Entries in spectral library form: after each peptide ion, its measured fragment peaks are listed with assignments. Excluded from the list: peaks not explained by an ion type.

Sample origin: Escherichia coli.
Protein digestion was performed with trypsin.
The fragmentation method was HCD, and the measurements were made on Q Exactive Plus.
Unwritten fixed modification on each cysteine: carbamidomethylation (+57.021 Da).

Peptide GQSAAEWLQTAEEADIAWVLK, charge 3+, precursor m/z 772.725
159.08 6 int(SA)
159.09 54 immonium W
169.06 40 b2-NH3
173.09 27 int(TA)
186.09 74 b2
201.09 36 int(AE)
212.10 18 int(QT-H2O)
230.11 21 int(QT)
241.08 12 int(EE-H2O)
242.15 20 int(LQ)
255.11 20 b3-H2O
258.12 10 int(AW)
259.09 20 int(EE)
260.20 60 y2
273.12 20 b3
286.15 11 int(WV)
302.14 11 int(TAE)
312.12 10 int(AEE-H2O)
316.13 10 int(EW)
326.14 19 b4-H2O
330.13 13 int(AEE)
344.16 11 b4
357.19 16 int(AWV)
359.16 16 int(SAAE)
359.27 48 y3
387.17 14 int(AEW)
397.18 5 b5-H2O
398.17 9 b5-NH3
415.19 19 b5
428.23 15 int(WLQ)
445.16 8 int(EEAD)
486.23 13 int(DIAW)
526.23 16 b6-H2O
544.24 33 b6
545.35 87 y4
557.27 13 int(EWLQ)
616.38 89 y5
712.31 16 b7-H2O
713.30 9 b7-NH3
728.38 16 y13-H2O^2
729.47 48 y6
730.32 31 b7
825.40 11 b8-H2O
826.38 9 b8-NH3
843.40 28 b8
844.50 100 y7
915.53 83 y8
953.45 5 b9-H2O
971.46 12 b9
1026.56 5 y9-H2O
1044.58 79 y9
1054.50 11 b10-H2O
1072.51 11 b10
1143.53 10 b11
1155.61 11 y10-H2O
1173.62 90 y10
1244.66 30 y11
1327.69 8 y12-H2O
1345.70 38 y12
1455.76 9 y13-H2O
1456.74 11 y13-NH3
1473.74 10 y13
1587.71 12 b15
Reliability: confident

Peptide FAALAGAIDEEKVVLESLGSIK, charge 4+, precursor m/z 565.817
157.13 18 int(AL-CO)
173.13 16 int(SL-CO)
185.13 11 int(AL)
185.16 9 int(VL-CO)
189.09 16 int(ES-CO)
191.12 20 a2
201.12 12 int(SL)
213.16 9 int(VL)
215.14 16 int(LE-CO)
217.08 15 int(ES)
219.11 35 b2
229.12 9 int(ID)
243.13 11 int(LE)
290.15 50 b3
347.23 10 y3
404.25 100 y4
517.34 13 y5
531.29 23 b6
602.33 58 b7
604.36 76 y6
715.40 12 b8
733.41 84 y7
773.42 62 y14^2
846.50 63 y8
945.56 17 y9
1044.63 14 y10
Reliability: confident

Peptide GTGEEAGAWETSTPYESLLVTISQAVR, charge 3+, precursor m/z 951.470
201.12 4 int(SL)
213.16 2 int(LV)
227.18 2 int(LL)
233.13 10 int(PY-CO)
261.12 10 int(PY)
274.19 18 y2
287.14 2 int(SQA)
296.20 5 int(SLL-H2O)
314.21 4 int(SLL)
345.14 3 b4
345.22 13 y3
362.17 2 int(TPY)
390.17 25 int(PYE)
456.17 3 b5-H2O
473.28 28 y4
474.18 4 b5
477.20 10 int(PYES)
491.21 2 int(TPYE)
527.21 5 b6-H2O
543.29 2 y5-NH3
545.22 8 b6
560.32 68 y5
584.23 3 b7-H2O
590.28 4 int(PYESL)
602.24 3 b7
655.27 16 b8-H2O
673.28 16 b8
673.40 42 y6
703.37 5 int(PYESLL)
756.44 2 y7-H2O
774.45 100 y7
788.44 3 y14^2
841.35 9 b9-H2O
859.36 17 b9
873.52 94 y8
968.60 2 y9-H2O
970.38 4 b10-H2O
986.60 59 y9
988.40 12 b10
1089.45 7 b11
1099.68 7 y10
1158.48 4 b12-H2O
1176.49 6 b12
1186.72 11 y11
1259.52 22 b13-H2O
1277.53 26 b13
1315.76 5 y12
1537.65 3 b15
1575.87 7 y14
1666.69 3 b16
1735.71 16 b17-H2O
1753.72 4 b17
1848.80 2 b18-H2O
1866.80 4 b18
Reliability: confident

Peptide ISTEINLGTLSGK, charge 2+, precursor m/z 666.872
102.06 5 immonium E
129.10 27 y1-H2O
130.09 5 y1-NH3
147.11 12 y1
171.08 10 int(ST-H2O)
173.13 39 a2
183.11 12 b2-H2O
186.12 5 y2-H2O
189.09 6 int(ST)
200.14 2 int(IN-CO)
201.12 38 b2
203.10 17 int(TE-CO)
204.13 12 y2
213.09 16 int(TE-H2O)
215.14 8 int(TL)
228.13 7 int(IN)
231.10 35 int(TE)
243.13 5 int(EI)
284.16 28 b3-H2O
291.17 28 y3
300.12 12 int(STE-H2O)
302.17 3 b3
318.13 12 int(STE)
326.17 9 int(TEI-H2O)
344.18 8 int(TEI)
357.18 7 int(EIN)
403.22 7 a4
404.25 15 y4
413.20 14 b4-H2O
431.21 20 b4
505.30 11 y5
516.30 3 a5
526.29 5 b5-H2O
544.30 6 b5
557.81 29 y11-H2O^2
562.32 66 y6
610.33 2 y12^2
658.34 5 b6
675.40 28 y7
771.42 7 b7
772.42 10 y8-NH3
789.45 100 y8
885.50 3 y9-NH3
902.53 68 y9
1031.57 26 y10
1115.60 3 y11-NH3
1132.62 35 y11
1219.65 34 y12
Reliability: confident